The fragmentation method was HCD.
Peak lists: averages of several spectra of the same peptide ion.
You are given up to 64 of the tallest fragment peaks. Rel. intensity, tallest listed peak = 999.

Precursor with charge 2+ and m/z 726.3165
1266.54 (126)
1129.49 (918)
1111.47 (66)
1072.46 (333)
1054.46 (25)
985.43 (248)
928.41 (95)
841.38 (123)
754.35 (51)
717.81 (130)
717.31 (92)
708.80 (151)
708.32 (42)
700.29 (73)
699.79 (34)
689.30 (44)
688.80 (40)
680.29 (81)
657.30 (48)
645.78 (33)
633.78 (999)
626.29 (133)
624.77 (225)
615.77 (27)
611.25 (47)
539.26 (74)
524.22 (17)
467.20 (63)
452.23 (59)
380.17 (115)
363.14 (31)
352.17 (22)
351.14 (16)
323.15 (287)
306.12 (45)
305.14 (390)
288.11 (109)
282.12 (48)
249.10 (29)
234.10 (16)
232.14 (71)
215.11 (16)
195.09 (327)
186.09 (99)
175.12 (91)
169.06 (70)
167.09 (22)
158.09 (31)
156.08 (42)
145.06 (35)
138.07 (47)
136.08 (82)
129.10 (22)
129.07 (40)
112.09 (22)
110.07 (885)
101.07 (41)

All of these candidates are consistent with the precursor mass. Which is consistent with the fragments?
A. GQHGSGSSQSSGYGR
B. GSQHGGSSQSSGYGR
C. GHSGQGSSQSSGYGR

Answer: A
For the b and y ions, the match counts are 19 for A, 14 for B and 15 for C.

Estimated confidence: 0.99
Assigned peaks: 101.07: imm(Q); 110.07: imm(H); 112.09: imm(R-NH3); 136.08: imm(Y); 145.06: int GS; 158.09: a2+; 167.09: int HG-CO; 169.06: b2-NH3+; 175.12: y1+; 186.09: b2+; 195.09: int HG; 215.11: y2-NH3+; 232.14: y2+; 282.12: int HGS; 305.14: b3-H2O+; 323.15: b3+; 352.17: a4+; 363.14: b4-NH3+; 380.17: b4+; 452.23: y4+; 467.20: b5+; 524.22: b6+; 539.26: y5+; 611.25: b7+; 624.77: y13-H2O++; 626.29: y6+; 633.78: y13++; 688.80: y14-H2O++; 689.30: y14-NH3++; 717.31: prec-H2O++; 717.81: prec-NH3++; 754.35: y7+; 841.38: y8+; 928.41: y9+; 985.43: y10+; 1054.46: y11-H2O+; 1072.46: y11+; 1111.47: y12-H2O+; 1129.49: y12+; 1266.54: y13+